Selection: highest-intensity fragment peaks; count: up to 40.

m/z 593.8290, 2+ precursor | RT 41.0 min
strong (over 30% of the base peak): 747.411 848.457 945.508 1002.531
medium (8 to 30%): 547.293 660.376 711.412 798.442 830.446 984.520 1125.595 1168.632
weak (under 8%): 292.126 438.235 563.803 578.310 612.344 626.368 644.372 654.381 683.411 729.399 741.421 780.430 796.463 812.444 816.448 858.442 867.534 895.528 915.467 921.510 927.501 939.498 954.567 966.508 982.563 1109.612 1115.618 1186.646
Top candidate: ALGPTSLRVSW
Probability: 99%
Also possible: none close
Calculated monoisotopic mass: 1185.6506 Da
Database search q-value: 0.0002
Source protein: Integrin beta-4 (ITGB4, P16144)
Protein positions: 1538-1548
Observed mass: 1185.643 Da
Peak labels: 292.126 -> y2; 547.293 -> y4; 660.376 -> y5; 747.411 -> y6; 848.457 -> y7; 945.508 -> y8; 1002.531 -> y9; 1115.618 -> y10; 796.463 -> b8; 895.528 -> b9; 982.563 -> b10; 729.399 -> y6-H2O; 830.446 -> y7-H2O; 927.501 -> y8-H2O; 984.520 -> y9-H2O; 867.534 -> a9; 954.567 -> a10; 1186.646 -> precursor; 654.381 -> int PTSLRV

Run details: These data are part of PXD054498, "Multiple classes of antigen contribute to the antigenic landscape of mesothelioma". The sample material stems from Homo sapiens. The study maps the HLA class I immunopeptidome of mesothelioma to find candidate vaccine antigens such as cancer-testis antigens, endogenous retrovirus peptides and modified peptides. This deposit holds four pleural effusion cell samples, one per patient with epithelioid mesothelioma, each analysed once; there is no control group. Recorded for this sample: material: pleural effusion cells; clinical group: epithelioid malignant pleural mesothelioma; extract: HLA class I peptides (W6/32 immunoprecipitation). No protease step here; the peptides were measured undigested. MS instrument: Bruker Daltonics timsTOF series.